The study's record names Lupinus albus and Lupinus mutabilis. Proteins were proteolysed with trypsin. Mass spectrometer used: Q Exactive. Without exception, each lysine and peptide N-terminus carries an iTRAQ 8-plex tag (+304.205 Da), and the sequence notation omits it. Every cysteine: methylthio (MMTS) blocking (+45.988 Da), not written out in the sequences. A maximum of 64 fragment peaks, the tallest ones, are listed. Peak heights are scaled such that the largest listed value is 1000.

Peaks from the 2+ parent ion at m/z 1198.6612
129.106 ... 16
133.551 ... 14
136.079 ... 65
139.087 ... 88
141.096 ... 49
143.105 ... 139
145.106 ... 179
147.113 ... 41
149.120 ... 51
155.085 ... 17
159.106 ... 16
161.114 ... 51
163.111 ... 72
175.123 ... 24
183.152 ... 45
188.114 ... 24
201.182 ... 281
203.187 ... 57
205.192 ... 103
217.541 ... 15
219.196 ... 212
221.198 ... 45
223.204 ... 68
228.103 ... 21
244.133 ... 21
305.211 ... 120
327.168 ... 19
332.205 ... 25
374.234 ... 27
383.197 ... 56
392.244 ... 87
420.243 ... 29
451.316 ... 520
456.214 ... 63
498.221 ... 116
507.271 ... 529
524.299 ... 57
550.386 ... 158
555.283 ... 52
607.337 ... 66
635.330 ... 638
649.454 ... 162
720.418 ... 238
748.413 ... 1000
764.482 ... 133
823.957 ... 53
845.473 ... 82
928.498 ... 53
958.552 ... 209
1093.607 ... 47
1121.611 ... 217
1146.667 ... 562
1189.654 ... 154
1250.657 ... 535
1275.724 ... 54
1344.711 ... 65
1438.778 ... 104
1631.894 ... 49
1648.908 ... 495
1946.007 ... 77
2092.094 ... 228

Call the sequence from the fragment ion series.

Neutral mass 2395.308 Da (precursor m/z 1198.6612, 2+).

y series, read from the C-terminus, beginning at water plus a proton (19.018):
y1 451.316: +432.298 = K(+304.21)
y2 550.386: +99.070 = V
y3 649.454: +99.068 = V
y4 764.482: +115.028 = D
y? 1146.667: +382.185 = a gap (residues unknown)
y? 1438.778: +292.111 = tentatively E + Y, order unknown
y? 1648.908: +210.130 = tentatively L/I + P, order unknown
Last y ion to MH+: 747.41 = a gap (residues unknown)

b ladder from the N-terminus, baseline proton = 1.007:
b1 392.244: +391.237 = S with the terminal +304.21
b2 507.271: +115.027 = D
b3 635.330: +128.059 = Q
b4 748.413: +113.083 = L/I
b5 845.473: +97.060 = P
b6 958.552: +113.079 = L/I
b7 1121.611: +163.059 = Y
b8 1250.657: +129.046 = E
b? 1946.007: +695.350 = a gap (residues unknown)
Last b -> MH+ - H2O (whole peptide): 432.30 = K(+304.21)

Combined: SDQLPLYE[gap 382.185]DVVK. These steps give only the mass of each gap. Leu and Ile weigh the same, so both are written L.

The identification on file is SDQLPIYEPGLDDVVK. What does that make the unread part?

The gap of 382.185 is PGLD, calculated 382.185.
The peptide's calculated mass is 2395.310 Da.

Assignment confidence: 0.99
Peaks accounted for: 451.316 y1, 550.386 y2, 649.454 y3, 764.482 y4, 1146.667 y8, 1438.778 y10, 1648.908 y12, 392.244 b1, 507.271 b2, 635.330 b3, 748.413 b4, 845.473 b5, 958.552 b6, 1121.611 b7, 1250.657 b8, 1946.007 b15, 1631.894 y12-NH3, 607.337 a3, 720.418 a4, 1189.654 precursor-H2O++, 498.221 int(PGLDD), 305.211 tag ion